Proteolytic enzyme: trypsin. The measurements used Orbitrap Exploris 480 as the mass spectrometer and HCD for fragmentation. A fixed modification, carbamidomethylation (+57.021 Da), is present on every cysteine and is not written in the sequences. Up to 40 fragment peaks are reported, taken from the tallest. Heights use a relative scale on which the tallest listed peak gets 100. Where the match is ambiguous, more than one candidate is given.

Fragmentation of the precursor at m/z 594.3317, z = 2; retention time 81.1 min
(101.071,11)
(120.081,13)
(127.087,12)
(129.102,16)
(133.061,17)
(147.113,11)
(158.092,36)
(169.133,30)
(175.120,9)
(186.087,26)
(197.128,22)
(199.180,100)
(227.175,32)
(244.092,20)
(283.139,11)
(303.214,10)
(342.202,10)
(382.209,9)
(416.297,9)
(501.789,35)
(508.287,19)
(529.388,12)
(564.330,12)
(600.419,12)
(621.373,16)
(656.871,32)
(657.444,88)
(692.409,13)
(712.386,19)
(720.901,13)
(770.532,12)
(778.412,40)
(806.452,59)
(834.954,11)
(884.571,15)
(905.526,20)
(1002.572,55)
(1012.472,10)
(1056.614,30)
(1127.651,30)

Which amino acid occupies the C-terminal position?
R = arginine.

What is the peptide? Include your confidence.
1. NAPVNALGYLR, firm, 99%

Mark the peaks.
y7 = 806.452, y9 = 1002.572, a2 = 158.092, y9++ = 501.789, b2 = 186.087, y8 = 905.526, y4 = 508.287, y5 = 621.373, y6 = 692.409, b3 = 283.139, b4 = 382.209, y1 = 175.120

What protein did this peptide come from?
VOC domain-containing protein (RL2545, Q1MG90, Rhizobium johnstonii), residues 82 to 92; the same sequence is also encoded elsewhere (other genes: 17).

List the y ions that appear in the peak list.
y1, y4, y5, y6, y7, y8 and y9.

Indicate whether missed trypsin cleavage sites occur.
No missed sites.